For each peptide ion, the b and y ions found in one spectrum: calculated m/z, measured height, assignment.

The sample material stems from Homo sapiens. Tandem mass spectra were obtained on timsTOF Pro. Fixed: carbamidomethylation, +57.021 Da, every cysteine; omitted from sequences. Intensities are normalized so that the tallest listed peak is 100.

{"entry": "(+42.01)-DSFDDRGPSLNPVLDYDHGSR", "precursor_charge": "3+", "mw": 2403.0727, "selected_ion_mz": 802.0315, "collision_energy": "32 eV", "peak_list": [[245.08,30,"b2"],[319.17,21,"y3"],[392.15,12,"b3"],[456.23,30,"y4"],[481.72,42,"y8++"],[507.17,16,"b4"],[510.21,28,"b9++"],[566.75,32,"b10++"],[571.26,29,"y5"],[579.78,100,"y10++"],[622.20,19,"b5"],[623.77,46,"b11++"],[636.80,41,"y11++"],[672.30,59,"b12++"],[693.34,30,"y12++"],[721.83,46,"b13++"],[734.32,59,"y6"],[778.30,26,"b6"],[778.37,11,"b14++"],[813.90,11,"y15++"],[835.32,10,"b7"],[849.35,39,"y7"],[891.95,12,"y16++"],[962.43,47,"y8"],[1019.41,10,"b9"],[1043.46,23,"b18++"],[1061.50,18,"y9"],[1071.97,42,"b19++"],[1115.49,29,"b20++"],[1132.49,16,"b10"],[1158.55,27,"y10"],[1246.53,34,"b11"],[1272.60,10,"y11"]]}

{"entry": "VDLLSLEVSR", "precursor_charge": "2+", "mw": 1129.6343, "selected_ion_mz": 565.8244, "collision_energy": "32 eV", "peak_list": [[215.10,15,"b2"],[262.15,10,"y2"],[328.19,20,"b3"],[361.22,12,"y3"],[441.27,7,"b4"],[490.26,23,"y4"],[528.30,14,"b5"],[603.35,14,"y5"],[690.38,100,"y6"],[770.43,11,"b7"],[803.46,46,"y7"],[916.55,8,"y8"],[1031.57,16,"y9"]]}

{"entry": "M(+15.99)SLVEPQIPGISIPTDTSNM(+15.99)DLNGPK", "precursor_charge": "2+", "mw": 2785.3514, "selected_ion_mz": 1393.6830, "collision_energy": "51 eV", "peak_list": [[576.27,24,"b5"],[801.38,86,"b7"],[914.47,100,"b8"],[1092.50,24,"y10"],[1405.63,76,"y13"]]}

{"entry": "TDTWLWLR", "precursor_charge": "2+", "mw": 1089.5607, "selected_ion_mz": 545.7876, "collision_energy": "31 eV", "peak_list": [[217.08,81,"b2"],[288.20,71,"y2"],[318.13,43,"b3"],[474.28,90,"y3"],[587.37,100,"y4"],[617.29,28,"b5"],[773.45,51,"y5"],[874.49,46,"y6"],[916.46,41,"b7"],[989.52,52,"y7"]]}